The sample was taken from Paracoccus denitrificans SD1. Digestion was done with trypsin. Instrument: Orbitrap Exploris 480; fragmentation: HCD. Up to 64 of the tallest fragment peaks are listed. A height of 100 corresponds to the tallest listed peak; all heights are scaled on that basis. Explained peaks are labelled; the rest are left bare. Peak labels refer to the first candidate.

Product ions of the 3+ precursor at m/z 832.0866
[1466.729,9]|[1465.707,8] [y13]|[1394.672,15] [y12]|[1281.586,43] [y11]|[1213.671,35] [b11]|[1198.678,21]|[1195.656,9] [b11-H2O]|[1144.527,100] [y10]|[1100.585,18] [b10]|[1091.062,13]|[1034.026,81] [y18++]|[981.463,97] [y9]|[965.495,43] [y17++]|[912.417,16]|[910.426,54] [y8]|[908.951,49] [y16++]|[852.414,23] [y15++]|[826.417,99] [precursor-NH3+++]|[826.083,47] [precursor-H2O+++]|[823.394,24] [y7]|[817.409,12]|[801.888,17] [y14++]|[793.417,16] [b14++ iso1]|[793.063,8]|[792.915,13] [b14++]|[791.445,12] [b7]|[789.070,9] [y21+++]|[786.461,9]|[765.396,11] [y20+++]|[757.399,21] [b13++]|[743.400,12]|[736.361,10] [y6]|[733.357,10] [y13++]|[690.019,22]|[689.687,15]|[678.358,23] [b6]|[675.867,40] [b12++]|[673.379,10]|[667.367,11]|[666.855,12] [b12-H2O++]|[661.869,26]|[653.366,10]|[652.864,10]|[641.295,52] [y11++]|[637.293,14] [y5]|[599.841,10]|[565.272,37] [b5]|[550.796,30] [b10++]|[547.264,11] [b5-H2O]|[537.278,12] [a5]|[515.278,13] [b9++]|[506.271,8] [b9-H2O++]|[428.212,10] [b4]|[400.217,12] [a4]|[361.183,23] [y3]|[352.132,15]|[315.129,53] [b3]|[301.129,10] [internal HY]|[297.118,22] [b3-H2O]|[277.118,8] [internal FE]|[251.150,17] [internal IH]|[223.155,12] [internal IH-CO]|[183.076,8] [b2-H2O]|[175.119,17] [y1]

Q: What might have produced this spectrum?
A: EANIHILTHALHYASSVFEGER
Confidence in the match: near certain, 99%
Other candidates: n/a